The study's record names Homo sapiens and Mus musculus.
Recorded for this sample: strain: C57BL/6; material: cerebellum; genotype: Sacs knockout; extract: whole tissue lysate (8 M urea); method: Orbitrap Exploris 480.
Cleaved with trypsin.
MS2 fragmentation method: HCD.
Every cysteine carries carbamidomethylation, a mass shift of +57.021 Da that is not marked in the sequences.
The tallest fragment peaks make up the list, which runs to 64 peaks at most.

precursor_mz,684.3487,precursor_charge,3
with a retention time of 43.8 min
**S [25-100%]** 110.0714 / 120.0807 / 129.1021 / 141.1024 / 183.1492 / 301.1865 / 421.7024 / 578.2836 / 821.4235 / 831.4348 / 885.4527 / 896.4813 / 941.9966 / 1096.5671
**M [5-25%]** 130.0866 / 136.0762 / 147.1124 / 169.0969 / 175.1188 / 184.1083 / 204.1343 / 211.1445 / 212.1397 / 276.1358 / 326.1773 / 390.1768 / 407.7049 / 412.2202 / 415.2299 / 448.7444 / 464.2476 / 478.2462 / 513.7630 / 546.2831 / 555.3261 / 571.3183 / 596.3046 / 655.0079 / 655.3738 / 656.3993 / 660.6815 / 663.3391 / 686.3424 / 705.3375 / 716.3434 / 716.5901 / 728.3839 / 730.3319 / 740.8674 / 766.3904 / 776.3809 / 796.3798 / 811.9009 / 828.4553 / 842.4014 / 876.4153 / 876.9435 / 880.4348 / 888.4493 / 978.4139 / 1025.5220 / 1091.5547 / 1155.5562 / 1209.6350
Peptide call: M[Oxidation]KNPFAHLAEPLDAAQPGK (confidence 0.99)
PTMs: oxidation on M1
Chemical formula: C91H143N25O27S
Calculated mass: 2050.0306 Da
Mass error: -3.1 ppm
Explained intensity: 63%
Source protein: Cytoplasmic aconitate hydratase (Aco1, P28271)
Residues: 1-19
Protein's organism: Mus musculus
Residues whose order the peaks leave open: M1-K2, P4-A6, P11-L12
Fragment annotation:
- 147.1124: y1+
- 204.1343: y2+
- 301.1865: y3+
- 571.3183: y6+
- 686.3424: y7+
- 896.4813: y9+
- 448.7444: y9++
- 1025.5220: y10+
- 1096.5671: y11+
- 1209.6350: y12+
- 831.4348: y16++
- 888.4493: y17++
- 276.1358: b2+
- 390.1768: b3+
- 705.3375: b6+
- 842.4014: b7+
- 421.7024: b7++
- 478.2462: b8++
- 513.7630: b9++
- 1155.5562: b10+
- 578.2836: b10++
- 740.8674: b13++
- 776.3809: b14++
- 811.9009: b15++
- 129.1021: y1-H2O+
- 130.0866: y1-NH3+
- 412.2202: y4-NH3+
- 212.1397: b2-CH4SO+
- 1091.5547: b10-CH4SO+
- 183.1492: internal PL-CO
- 211.1445: internal PL
- 596.3046: internal PLDAAQ
- 110.0714: immonium H
- 120.0807: immonium F